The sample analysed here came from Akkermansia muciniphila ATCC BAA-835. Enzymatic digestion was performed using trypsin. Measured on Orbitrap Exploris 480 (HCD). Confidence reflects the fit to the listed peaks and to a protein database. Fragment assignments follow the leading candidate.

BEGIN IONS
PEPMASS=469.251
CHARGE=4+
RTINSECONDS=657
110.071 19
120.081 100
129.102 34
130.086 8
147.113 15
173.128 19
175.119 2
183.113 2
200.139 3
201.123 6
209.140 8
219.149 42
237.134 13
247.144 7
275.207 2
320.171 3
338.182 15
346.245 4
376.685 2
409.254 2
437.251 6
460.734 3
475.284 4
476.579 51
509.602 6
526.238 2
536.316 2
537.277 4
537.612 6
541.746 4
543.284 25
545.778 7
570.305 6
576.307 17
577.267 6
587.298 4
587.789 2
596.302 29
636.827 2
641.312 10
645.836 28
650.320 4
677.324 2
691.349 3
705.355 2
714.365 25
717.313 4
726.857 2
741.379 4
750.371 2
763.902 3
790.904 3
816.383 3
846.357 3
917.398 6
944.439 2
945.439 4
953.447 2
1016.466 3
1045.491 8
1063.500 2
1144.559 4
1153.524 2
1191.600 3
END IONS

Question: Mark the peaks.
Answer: y1 +K (147.11), y2 +K (275.21), y3 +A (346.25), y4 +E (475.28), y10(2+) (545.78), y11 +T (1191.60), y11(2+) (596.30), y12(2+) +V (645.84), y13(2+) +H (714.37), y13(3+) (476.58), y14(2+) +V (763.90), y14(3+) (509.60), y15(3+) +T (543.28), y16(3+) +V (576.31), b2 +FV (247.14), y1-18 (129.10), y1-17 (130.09), y11-18(2+) (587.30), y11-17(2+) (587.79), y12-18(2+) (636.83), y13-18(2+) (705.36), b13-18(2+) (691.35), a2 (219.15), internal VT-28 (173.13), internal VT-18 (183.11), internal AK (200.14), internal VT (201.12), internal VH-28 (209.14), internal VH (237.13), internal TVH-18 (320.17), internal TVH (338.18), internal VTVH (437.25), immonium H (110.07), immonium F (120.08)

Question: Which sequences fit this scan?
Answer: FVTVHVTGGRTEDEAKK 99%

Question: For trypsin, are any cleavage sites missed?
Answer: 2; cleavage was missed after R10 and K16.

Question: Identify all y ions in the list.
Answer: y1, y2, y3, y4, y10, y11, y12, y13, y14, y15 and y16.